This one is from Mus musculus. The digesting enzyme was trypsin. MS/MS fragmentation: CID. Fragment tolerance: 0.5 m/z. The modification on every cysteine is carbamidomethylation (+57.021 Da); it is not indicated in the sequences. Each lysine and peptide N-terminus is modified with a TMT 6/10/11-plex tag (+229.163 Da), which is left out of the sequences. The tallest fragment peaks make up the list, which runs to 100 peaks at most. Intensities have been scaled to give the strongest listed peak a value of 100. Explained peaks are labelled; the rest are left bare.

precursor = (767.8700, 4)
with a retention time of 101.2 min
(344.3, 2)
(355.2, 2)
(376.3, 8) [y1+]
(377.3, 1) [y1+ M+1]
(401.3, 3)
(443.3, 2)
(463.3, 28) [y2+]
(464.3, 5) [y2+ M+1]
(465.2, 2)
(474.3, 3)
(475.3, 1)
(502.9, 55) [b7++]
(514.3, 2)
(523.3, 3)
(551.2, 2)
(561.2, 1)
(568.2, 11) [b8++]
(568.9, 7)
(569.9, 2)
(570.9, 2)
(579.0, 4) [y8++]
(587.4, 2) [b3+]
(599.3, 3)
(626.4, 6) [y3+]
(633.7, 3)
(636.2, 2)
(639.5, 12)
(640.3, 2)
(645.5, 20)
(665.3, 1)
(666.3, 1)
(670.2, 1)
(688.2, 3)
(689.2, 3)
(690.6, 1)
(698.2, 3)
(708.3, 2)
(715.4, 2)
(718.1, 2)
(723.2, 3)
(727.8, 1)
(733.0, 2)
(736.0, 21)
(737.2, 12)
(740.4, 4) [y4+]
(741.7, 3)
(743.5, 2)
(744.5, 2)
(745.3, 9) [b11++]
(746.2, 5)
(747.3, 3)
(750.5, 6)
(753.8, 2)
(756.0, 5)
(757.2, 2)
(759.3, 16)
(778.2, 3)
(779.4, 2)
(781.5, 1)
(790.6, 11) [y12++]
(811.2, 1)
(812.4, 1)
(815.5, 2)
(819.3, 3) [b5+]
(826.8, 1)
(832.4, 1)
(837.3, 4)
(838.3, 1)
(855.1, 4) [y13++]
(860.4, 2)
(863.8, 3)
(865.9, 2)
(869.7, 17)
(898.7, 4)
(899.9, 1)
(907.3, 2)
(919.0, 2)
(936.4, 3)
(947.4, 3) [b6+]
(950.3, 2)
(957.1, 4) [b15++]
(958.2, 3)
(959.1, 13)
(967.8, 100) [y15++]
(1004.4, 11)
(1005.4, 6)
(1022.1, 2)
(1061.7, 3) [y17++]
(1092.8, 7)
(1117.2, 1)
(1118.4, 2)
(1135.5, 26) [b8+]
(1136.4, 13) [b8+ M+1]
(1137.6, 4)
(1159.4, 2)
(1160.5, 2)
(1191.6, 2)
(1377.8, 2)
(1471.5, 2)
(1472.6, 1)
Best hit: EEVTMQGMPQEPVNIEDGDNYSK
Estimated probability: 99%
Elemental formula: C124[13C]8H208N30[15N]2O47S2; Monoisotopic mass: 3067.4520 Da; Precursor mass error: -0.4 ppm; Backbone bonds with an ion: 12 of 22; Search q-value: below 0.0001; Protein's organism: Mus musculus; Neutral mass: 3067.451 Da